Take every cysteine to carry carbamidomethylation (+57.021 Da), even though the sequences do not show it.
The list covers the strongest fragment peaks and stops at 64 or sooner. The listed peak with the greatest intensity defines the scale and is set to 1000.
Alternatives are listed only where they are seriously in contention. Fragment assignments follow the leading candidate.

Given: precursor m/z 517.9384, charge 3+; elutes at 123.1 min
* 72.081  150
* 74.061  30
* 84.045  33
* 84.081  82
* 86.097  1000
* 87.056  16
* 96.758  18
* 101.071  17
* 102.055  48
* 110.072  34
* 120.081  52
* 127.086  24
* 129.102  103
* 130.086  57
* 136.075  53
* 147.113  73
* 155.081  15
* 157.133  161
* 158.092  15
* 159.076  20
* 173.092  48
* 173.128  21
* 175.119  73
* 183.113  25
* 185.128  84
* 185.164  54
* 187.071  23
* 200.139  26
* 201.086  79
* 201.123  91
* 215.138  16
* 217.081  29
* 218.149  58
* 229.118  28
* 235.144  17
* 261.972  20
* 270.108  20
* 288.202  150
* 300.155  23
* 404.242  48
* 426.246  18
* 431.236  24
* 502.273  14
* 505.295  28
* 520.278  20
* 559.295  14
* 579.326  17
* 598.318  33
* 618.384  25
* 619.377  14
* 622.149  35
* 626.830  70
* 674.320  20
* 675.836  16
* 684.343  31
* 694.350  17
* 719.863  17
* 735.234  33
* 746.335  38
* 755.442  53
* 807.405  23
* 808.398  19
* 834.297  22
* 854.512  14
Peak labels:
- y1 +K, 147.113
- y1++, 74.061
- y2 +A, 218.149
- y5 +TSV, 505.295
- y6 +L, 618.384
- y7 +H, 755.442
- y8 +V, 854.512
- y11++ +PDE, 598.318
- y12++ +G, 626.830
- y13++ +D, 684.343
- y14++ +A, 719.863
- b2 +IA, 185.128
- b3 +D, 300.155
- y1-H2O, 129.102
- y1-NH3, 130.086
- y2-H2O, 200.139
- y2-NH3, 201.123
- y13-NH3++, 675.836
- b14-H2O++, 694.350
- a2, 157.133
- int(GP-CO), 127.086
- int(GP), 155.081
- int(AD-CO), 159.076
- int(AD), 187.071
- int(LT), 215.138
- int(EV), 229.118
- int(DGP), 270.108
- imm(V), 72.081
- imm(E-H2O), 84.045
- imm(K-NH3), 84.081
- imm(L/I), 86.097
- imm(E), 102.055
- imm(H), 110.072
Matches:
#1 IADGPDEVHLTSVAK (99%)
Explained intensity: 71%
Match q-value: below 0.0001
Source protein: Acyl-CoA dehydrogenase family member 11 (TRIADDRAFT_22230, B3RRY6)
Position in protein: 749-763

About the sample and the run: Species: Trichoplax sp. H2. The protease here was trypsin. Peptides were fragmented with HCD and the spectra were recorded on Q Exactive.